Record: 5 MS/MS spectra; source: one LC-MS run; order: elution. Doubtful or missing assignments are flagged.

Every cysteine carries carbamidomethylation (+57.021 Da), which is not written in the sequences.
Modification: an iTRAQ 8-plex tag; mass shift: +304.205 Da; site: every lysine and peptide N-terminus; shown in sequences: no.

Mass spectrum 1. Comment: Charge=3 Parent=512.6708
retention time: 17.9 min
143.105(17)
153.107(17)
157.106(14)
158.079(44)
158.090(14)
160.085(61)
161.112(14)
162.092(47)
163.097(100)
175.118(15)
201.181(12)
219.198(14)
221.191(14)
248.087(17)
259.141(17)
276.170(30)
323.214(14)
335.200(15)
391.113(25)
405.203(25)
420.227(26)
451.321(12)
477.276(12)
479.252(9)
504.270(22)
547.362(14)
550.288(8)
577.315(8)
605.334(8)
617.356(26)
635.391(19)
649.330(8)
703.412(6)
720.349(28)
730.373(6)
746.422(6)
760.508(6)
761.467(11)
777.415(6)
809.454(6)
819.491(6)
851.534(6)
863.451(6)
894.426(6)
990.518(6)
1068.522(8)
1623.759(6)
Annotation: no ion series assigned
Top candidate: no reliable match

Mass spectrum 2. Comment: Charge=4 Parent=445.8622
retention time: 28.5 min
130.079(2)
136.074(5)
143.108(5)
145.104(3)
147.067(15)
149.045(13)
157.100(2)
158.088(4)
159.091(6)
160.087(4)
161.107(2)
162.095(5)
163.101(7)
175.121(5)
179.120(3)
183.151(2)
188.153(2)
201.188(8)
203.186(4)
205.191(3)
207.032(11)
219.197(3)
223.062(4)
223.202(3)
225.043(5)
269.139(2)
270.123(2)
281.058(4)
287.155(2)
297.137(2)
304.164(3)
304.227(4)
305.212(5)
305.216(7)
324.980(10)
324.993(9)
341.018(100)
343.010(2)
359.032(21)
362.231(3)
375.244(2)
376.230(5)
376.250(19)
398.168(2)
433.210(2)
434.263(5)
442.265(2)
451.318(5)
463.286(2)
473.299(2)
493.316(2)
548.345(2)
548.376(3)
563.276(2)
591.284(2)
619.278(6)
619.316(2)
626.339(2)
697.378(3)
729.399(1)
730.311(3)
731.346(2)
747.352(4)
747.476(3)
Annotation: no ion series assigned
Top candidate: unidentified

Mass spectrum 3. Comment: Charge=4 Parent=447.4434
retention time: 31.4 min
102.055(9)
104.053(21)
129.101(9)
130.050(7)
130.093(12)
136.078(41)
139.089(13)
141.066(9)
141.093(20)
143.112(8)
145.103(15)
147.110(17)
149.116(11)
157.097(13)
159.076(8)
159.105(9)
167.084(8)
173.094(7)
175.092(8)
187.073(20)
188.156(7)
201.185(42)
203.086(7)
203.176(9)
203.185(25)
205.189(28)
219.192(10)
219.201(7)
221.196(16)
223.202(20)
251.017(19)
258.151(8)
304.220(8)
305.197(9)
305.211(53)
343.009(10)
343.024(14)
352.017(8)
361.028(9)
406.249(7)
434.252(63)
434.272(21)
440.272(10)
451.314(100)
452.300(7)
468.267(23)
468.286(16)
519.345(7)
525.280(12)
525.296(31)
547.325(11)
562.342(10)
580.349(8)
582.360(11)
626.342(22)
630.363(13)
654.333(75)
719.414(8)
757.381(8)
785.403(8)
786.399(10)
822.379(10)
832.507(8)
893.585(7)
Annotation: no ion series assigned
Top candidate: not identified

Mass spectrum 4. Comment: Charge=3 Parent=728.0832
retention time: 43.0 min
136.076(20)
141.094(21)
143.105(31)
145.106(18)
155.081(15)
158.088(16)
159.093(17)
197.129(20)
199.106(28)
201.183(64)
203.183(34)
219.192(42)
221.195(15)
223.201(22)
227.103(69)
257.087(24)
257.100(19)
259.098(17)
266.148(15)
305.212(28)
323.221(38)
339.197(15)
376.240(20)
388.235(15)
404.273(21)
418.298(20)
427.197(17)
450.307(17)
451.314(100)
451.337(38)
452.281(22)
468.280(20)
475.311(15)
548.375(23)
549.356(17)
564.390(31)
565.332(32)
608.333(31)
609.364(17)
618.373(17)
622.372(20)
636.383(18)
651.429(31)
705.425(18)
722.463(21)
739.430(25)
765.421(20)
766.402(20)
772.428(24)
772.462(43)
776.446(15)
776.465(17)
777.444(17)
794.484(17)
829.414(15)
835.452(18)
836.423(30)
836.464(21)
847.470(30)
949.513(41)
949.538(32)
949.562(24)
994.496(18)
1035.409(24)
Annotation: no ion series assigned
Top candidate: no peptide assigned

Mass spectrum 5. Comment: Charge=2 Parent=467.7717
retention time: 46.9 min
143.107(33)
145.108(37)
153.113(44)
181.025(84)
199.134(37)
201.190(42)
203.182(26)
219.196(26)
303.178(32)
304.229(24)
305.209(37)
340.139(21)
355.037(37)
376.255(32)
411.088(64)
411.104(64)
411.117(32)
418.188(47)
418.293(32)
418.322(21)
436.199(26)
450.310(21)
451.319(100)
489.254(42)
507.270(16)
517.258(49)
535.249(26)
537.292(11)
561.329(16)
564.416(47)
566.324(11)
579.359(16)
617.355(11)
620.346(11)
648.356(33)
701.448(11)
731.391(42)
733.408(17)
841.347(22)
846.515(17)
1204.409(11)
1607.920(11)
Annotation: no ion series assigned
Top candidate: no confident match

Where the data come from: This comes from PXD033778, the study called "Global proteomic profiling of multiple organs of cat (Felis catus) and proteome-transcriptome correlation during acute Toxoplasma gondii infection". Biological source: Felis catus. The digestion used trypsin. Data were collected on TripleTOF 5600.